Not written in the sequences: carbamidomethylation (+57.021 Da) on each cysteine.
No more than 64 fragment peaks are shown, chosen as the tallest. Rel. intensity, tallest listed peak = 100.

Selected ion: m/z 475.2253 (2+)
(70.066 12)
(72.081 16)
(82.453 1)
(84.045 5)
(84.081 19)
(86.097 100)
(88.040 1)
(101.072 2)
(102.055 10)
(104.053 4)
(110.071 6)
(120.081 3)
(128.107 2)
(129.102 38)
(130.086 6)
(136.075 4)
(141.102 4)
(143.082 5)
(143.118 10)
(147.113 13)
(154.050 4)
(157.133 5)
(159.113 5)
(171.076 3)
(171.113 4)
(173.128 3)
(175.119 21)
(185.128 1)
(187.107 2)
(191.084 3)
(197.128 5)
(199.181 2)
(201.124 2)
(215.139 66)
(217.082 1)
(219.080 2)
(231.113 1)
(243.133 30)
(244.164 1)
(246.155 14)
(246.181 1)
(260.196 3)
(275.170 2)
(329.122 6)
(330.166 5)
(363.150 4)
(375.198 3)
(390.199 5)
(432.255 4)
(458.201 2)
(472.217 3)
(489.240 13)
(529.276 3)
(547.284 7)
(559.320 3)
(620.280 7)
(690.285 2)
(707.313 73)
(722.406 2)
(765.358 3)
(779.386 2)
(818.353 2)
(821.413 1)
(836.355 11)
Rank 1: LESMNEAR - 0.99
Mods: none
Precursor error: +2.7 ppm
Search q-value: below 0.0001
Measured neutral mass: 948.436 Da
Ion assignments:
84.045: imm E-18
86.097: imm L/I
102.055: imm E
104.053: imm M
175.119: y1
191.084: int SM-28
215.139: a2
217.082: int ES
219.080: int SM
243.133: b2
246.155: y2
330.166: b3
375.198: y3
472.217: y4-17
489.240: y4
620.280: y5
690.285: y6-17
707.313: y6
836.355: y7

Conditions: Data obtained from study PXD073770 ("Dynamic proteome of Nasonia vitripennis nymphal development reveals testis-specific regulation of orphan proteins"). Taxon: Nasonia vitripennis. Protease used: trypsin. Data acquired on Q Exactive HF.